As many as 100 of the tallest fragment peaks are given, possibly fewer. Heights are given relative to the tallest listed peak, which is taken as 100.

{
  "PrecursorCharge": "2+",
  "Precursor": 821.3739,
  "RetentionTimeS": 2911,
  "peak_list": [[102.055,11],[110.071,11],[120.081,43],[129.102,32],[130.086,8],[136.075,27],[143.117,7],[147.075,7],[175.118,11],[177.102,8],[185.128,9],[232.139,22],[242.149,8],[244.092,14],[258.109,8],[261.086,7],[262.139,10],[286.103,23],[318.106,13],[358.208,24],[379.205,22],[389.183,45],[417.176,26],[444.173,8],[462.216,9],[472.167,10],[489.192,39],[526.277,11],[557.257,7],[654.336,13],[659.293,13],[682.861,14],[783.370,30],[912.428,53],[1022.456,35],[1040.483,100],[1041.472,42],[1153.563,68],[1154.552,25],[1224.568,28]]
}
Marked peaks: 102.055: imm(E) | 120.081: imm(F) | 147.075: a2 | 175.118: y1 | 185.128: internal AI | 232.139: y2 | 242.149: internal IQ | 244.092: internal EN | 258.109: internal QE | 286.103: b3-H2O | 379.205: y3 | 472.167: b5-NH3 | 489.192: b5 | 526.277: y4 | 654.336: y5 | 783.370: y6 | 912.428: y7 | 1022.456: y8-H2O | 1040.483: y8 | 1153.563: y9
Candidates, best first:
1. SSENAIQEEQFFGR (prob. 90%)
Molecular formula: C70H104N20O26; Monoisotopic mass: 1640.7431 Da; Error: -6.0 ppm; Backbone bonds with an ion: 9 of 13; Taxon: Mus musculus

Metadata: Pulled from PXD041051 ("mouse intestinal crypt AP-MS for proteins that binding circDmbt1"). Sample: Mus musculus. Recorded for this sample: material: intestinal crypt protein extract; treatment: control RNA probe pull-down; extract: biotin RNA probe pull-down eluate. Cleavage enzyme: trypsin. Spectra from Q Exactive, fragmentation method HCD.